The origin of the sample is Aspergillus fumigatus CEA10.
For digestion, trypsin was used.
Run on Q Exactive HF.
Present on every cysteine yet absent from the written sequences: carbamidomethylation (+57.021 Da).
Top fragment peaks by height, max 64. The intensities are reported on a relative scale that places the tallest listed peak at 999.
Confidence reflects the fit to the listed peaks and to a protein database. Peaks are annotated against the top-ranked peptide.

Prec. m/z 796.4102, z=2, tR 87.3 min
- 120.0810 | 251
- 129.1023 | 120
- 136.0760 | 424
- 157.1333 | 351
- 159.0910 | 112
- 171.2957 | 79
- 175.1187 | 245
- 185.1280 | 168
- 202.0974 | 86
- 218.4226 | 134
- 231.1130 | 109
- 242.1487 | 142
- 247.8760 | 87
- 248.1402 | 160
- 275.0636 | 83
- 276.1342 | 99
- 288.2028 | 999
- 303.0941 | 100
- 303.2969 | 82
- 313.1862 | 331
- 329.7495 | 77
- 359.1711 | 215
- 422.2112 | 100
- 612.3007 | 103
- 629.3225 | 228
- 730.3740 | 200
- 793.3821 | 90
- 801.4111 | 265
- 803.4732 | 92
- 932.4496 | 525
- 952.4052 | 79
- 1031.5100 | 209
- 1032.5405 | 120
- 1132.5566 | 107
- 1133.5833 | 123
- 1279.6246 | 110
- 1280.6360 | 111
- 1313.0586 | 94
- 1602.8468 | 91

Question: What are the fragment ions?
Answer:
175.1187: y_1 +R
288.2028: y_2 +L
629.3225: y_5 +PED
730.3740: y_6 +T
801.4111: y_7 +A
932.4496: y_8 +M
1031.5100: y_9 +V
1132.5566: y_10 +T
1279.6246: y_11 +F
185.1280: b_2 +AI
313.1862: b_3 +Q
612.3007: y_5-NH3
157.1333: a_2
242.1487: internal IQ
248.1402: internal QF-CO
276.1342: internal QF
120.0810: imm(F)
1280.6360: y_11 iso1

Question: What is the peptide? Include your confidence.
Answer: AIQFTVMATPEDLR
ID confidence: 0.99

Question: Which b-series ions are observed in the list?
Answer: b2 and b3.

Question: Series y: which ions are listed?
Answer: y1, y2, y5, y6, y7, y8, y9, y10 and y11.

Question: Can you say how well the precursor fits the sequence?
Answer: The error is -1.1 ppm relative to the theoretical m/z of 796.4111.